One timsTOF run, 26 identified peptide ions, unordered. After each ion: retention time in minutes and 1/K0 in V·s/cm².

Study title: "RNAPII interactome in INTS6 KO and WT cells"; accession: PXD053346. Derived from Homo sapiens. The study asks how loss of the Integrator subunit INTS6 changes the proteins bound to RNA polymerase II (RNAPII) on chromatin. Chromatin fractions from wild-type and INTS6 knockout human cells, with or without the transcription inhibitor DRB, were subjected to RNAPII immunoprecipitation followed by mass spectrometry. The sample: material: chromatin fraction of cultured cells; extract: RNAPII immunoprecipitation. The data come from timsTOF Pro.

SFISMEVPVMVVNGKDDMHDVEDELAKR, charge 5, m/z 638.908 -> 1/K0 0.873, RT 36.7 min
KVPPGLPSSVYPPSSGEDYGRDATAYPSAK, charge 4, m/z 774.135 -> 1/K0 1.003, RT 23.2 min
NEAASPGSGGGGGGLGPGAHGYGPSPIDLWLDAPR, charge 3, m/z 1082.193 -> 1/K0 1.056, RT 37.4 min
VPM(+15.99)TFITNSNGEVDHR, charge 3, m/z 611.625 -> 1/K0 0.836, RT 17.9 min
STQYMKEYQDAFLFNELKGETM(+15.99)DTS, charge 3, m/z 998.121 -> 1/K0 1.002, RT 33.8 min
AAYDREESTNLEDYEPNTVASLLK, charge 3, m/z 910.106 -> 1/K0 0.965, RT 32.1 min
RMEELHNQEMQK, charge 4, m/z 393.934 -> 1/K0 0.696, RT 8.2 min
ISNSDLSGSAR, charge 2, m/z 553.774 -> 1/K0 0.833, RT 9.8 min
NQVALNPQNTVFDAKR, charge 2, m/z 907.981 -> 1/K0 1.110, RT 21.1 min
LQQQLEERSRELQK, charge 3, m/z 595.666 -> 1/K0 0.815, RT 14.3 min
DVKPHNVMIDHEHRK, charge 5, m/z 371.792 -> 1/K0 0.688, RT 6.7 min
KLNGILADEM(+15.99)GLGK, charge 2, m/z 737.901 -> 1/K0 0.988, RT 20.9 min
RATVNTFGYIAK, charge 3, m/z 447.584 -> 1/K0 0.747, RT 18.4 min
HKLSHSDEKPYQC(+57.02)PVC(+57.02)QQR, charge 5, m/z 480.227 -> 1/K0 0.786, RT 7.8 min
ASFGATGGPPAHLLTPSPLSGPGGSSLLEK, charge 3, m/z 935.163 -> 1/K0 1.023, RT 32.4 min
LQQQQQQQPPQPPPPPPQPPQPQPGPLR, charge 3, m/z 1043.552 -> 1/K0 1.043, RT 23.3 min
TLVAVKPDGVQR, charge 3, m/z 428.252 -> 1/K0 0.783, RT 14.4 min
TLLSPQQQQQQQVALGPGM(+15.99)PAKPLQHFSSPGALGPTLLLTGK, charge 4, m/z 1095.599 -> 1/K0 1.174, RT 34.6 min
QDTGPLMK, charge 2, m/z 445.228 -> 1/K0 0.792, RT 12.4 min
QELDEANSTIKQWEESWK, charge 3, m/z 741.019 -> 1/K0 0.874, RT 32.5 min
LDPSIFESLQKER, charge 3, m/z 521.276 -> 1/K0 0.817, RT 29.9 min
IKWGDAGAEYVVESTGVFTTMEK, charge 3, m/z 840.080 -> 1/K0 0.943, RT 37.0 min
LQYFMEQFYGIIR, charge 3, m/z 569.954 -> 1/K0 0.829, RT 42.3 min
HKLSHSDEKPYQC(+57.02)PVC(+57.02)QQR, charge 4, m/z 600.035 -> 1/K0 0.842, RT 7.7 min
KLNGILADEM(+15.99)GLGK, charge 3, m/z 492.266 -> 1/K0 0.736, RT 20.9 min
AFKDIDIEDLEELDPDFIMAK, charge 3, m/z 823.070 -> 1/K0 0.954, RT 42.5 min